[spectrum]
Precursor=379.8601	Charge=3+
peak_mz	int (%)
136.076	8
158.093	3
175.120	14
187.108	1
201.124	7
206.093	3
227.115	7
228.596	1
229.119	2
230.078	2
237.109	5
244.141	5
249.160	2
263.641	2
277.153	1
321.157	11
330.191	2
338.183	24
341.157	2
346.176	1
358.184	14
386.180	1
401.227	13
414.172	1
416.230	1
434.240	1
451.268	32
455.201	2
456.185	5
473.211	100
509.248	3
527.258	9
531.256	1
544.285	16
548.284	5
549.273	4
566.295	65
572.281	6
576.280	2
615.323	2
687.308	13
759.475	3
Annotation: Y immonium 136.08, y1-NH3 158.09, y1 175.12, int(DL-CO) 201.12, b2-NH3 227.12, b4-NH3 2+ 228.60, int(DL) 229.12, int(ND) 230.08, b4 2+ 237.11, b2 244.14, y2-NH3 321.16, a3 330.19, y2 338.18, b3-NH3 341.16, b3 358.18, int(RND) 386.18, y3-NH3 434.24, y3 451.27, b4-H2O 455.20, b4-NH3 456.19, b4 473.21, a5 544.29, y4-H2O 548.28, y4-NH3 549.27, y4 566.30, b5 572.28, b6 687.31
Best match: SRNDVDLYR, probability 0.99
Share of listed intensity explained: 89%
Bond coverage: 7 of 8
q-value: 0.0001
Order taken from the database: S1-R2

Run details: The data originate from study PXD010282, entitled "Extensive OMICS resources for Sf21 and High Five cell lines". The study's record names Spodoptera frugiperda and Trichoplusia ni. Recorded for this sample: strain: High Five; material: cells; extract: tryptic peptides, high pH reversed-phase prefractionated; method: MaxQuant Andromeda peak list, HCD FTMS. Proteins were cut into peptides with trypsin. Where isotope peaks gave a fragment's charge, it was converted to its singly charged m/z.